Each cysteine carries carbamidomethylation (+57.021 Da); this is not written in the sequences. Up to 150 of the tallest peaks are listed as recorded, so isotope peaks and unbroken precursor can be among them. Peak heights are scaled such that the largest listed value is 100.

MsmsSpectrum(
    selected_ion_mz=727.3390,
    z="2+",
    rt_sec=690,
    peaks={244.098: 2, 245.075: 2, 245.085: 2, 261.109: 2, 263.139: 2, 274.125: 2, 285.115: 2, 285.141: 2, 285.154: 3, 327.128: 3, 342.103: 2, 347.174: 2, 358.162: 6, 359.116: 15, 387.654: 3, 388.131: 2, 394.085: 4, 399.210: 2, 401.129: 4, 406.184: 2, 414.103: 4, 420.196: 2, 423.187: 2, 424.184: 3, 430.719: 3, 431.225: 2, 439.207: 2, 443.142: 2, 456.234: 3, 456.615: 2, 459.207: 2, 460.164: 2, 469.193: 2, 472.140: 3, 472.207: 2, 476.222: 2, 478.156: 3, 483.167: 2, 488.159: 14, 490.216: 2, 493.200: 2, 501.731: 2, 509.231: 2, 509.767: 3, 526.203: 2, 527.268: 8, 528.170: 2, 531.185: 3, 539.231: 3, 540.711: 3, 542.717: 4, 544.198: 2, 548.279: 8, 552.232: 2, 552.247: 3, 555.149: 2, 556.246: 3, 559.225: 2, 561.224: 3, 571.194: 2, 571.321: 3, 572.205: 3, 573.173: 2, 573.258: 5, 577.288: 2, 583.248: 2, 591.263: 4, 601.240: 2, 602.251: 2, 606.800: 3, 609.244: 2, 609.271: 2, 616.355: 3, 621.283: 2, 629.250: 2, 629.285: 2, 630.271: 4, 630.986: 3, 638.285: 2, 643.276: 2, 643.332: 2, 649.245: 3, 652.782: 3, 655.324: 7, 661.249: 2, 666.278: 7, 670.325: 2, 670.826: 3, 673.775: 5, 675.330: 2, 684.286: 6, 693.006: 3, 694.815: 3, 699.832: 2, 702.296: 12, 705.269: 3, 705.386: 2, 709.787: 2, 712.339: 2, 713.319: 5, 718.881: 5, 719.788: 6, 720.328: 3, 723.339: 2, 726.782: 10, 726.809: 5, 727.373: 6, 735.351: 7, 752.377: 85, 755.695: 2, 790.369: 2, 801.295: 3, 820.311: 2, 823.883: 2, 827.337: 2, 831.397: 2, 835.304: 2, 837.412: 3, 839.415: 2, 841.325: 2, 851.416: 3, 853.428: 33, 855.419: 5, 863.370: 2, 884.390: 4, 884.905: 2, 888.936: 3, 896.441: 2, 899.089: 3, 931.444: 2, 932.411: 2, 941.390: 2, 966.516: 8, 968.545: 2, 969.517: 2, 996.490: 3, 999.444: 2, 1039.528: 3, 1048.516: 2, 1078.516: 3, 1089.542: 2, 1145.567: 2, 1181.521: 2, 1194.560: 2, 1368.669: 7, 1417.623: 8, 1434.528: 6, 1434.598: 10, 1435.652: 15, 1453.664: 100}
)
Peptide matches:
- DQDELTPGAAGHSR, high, 99%
Formula: C58H92N20O24
Precursor error: +2.8 ppm
Bond coverage: 8 of 13
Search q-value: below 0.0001
Peak annotations: 358.162: internal-DEL; 359.116: b3; 399.210: y3; 439.207: y4-17; 456.234: y4; 459.207: internal-DELT; 460.164: a4; 488.159: b4; 527.268: y5; 548.279: y11(2+); 601.240: b5; 655.324: y7; 684.286: b6-18; 702.296: b6; 735.351: y8-17; 752.377: y8; 853.428: y9; 966.516: y10; 1078.516: y11-17; 1453.664: precursor

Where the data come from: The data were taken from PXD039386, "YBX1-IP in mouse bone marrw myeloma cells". Sample: Mus musculus. The peptides come from proteins digested with trypsin. Measured on Q Exactive HF (CID).